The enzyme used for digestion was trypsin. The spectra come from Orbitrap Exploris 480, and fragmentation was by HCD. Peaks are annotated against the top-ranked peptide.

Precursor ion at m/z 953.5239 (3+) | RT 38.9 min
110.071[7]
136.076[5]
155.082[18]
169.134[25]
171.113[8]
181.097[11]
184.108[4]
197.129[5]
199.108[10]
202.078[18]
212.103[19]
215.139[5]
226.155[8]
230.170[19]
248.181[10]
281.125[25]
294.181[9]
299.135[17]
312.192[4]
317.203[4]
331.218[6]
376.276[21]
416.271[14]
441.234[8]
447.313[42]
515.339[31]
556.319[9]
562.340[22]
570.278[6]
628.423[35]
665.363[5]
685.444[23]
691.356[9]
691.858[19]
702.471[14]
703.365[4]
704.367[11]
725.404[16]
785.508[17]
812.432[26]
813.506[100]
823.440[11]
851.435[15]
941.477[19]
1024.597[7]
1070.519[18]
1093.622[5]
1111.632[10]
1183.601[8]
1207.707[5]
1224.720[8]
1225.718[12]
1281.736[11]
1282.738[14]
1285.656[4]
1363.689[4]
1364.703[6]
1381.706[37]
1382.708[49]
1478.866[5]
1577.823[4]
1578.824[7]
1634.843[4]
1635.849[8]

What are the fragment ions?
y1 +K[TMT6plex] = 376.28 | y2 +A = 447.31 | y3 +D = 562.34 | y4 +Y = 725.40 | y5 +S = 812.43 | y6 +E = 941.48 | y7 +E = 1070.52 | y8 +L = 1183.60 | y10 +PT = 1381.71 | y10(2+) = 691.36 | y12 +PV = 1577.82 | y13 +G = 1634.84 | b1 +[TMT6plex]-S = 317.20 | b2 +V = 416.27 | b3 +V = 515.34 | b4 +L = 628.42 | b5 +G = 685.44 | b6 +Q = 813.51 | b8 +PN = 1024.60 | b9 +S = 1111.63 | b10 +L = 1224.72 | b11 +G = 1281.74 | y10-H2O = 1363.69 | b9-H2O = 1093.62 | a6 = 785.51 | internal GP = 155.08 | internal PV-CO = 169.13 | internal LG = 171.11 | internal PT-H2O = 181.10 | internal PN-CO = 184.11 | internal PV = 197.13 | internal PT = 199.11 | internal PN = 212.10 | internal TL = 215.14 | internal PNS-H2O = 281.13 | internal PVP = 294.18 | internal PNS = 299.14 | internal PTL = 312.19 | internal PTLE = 441.23 | internal PTLEE = 570.28 | imm(Y) = 136.08 | cleaved tag = 230.17 | b10+i = 1225.72 | b11+i = 1282.74 | y10-H2O+i = 1364.70 | y10+i = 1382.71 | y12+i = 1578.82 | y13+i = 1635.85

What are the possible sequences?
1. [TMT6plex]-SVVLGQPNSLGPVPTLEESYDAK[TMT6plex] | 99%

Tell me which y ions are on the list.
y1, y2, y3, y4, y5, y6, y7, y8, y10, y12 and y13.